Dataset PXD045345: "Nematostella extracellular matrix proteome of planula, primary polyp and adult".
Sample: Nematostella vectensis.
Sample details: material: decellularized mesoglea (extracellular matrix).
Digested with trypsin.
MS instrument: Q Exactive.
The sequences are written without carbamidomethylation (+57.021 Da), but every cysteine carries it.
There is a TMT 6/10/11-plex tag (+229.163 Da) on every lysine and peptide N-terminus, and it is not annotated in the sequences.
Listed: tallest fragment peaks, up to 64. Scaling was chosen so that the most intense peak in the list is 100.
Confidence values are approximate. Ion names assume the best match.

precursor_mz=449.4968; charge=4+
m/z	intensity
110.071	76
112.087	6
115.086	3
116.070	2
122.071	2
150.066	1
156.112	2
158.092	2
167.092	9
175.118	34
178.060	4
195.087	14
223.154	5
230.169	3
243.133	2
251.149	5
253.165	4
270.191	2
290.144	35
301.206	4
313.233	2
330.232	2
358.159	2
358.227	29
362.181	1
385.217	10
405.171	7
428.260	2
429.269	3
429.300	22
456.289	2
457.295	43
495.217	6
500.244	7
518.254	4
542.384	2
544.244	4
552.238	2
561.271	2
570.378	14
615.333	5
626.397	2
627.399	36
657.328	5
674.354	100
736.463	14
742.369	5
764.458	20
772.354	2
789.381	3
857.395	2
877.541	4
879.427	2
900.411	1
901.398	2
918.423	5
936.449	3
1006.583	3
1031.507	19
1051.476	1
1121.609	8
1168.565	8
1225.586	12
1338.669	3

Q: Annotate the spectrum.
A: y1+ (175.12), y2+ (290.14), y3+ (405.17), y4+ (561.27), y5+ (674.35), y6+ (789.38), y7+ (918.42), y8+ (1031.51), y9+ (1168.57), y10+ (1225.59), y11+ (1338.67), b1+ (301.21), b2+ (358.23), b3+ (457.30), b4+ (570.38), b5+ (627.40), b6+ (764.46), b7+ (877.54), b8+ (1006.58), b9+ (1121.61), y1-NH3+ (158.09), y4-NH3+ (544.24), y5-NH3+ (657.33), y6-NH3+ (772.35), y7-H2O+ (900.41), y7-NH3+ (901.40), a2+ (330.23), a3+ (429.30), a4+ (542.38), a6+ (736.46), internal GH-CO (167.09), internal GH (195.09), internal HL-CO (223.15), internal LE (243.13), internal HL (251.15), internal LR (270.19), internal LED (358.16), internal DLR (385.22), internal HLED (495.22), internal DLRD (500.24), imm. H (110.07), imm. R-NH3 (112.09), whole tag (230.17)

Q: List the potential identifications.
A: AGVLGHLEDLRDDR, 99%

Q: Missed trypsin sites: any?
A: After R11; 1 in total.